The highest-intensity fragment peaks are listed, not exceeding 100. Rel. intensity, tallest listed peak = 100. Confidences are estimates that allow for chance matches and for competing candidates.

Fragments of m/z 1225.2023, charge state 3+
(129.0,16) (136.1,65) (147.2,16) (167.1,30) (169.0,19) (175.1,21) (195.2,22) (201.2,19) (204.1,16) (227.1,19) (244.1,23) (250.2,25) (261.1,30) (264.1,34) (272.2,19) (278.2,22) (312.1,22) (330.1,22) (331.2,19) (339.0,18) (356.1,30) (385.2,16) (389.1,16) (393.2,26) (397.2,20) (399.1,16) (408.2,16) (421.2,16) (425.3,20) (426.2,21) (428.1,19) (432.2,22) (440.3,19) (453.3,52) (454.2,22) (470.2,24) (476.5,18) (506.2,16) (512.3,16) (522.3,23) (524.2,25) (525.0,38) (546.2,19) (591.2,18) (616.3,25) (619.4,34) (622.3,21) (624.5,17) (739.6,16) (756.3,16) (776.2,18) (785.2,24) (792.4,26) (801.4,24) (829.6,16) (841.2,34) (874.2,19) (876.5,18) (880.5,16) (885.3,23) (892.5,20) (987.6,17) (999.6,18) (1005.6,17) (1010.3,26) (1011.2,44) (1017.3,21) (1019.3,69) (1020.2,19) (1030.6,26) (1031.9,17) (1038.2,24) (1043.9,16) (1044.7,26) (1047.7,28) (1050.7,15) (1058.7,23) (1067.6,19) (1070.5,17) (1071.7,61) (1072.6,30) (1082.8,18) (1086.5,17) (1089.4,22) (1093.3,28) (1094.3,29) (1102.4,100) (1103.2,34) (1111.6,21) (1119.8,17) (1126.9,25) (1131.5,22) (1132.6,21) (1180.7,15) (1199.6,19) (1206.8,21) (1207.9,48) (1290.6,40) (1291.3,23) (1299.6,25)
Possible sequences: none found
Observed mass: 3672.585 Da

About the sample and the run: The sample analysed here came from Mus musculus. Recorded on Orbitrap Fusion Lumos. Fragment m/z values are accurate only to about 0.5.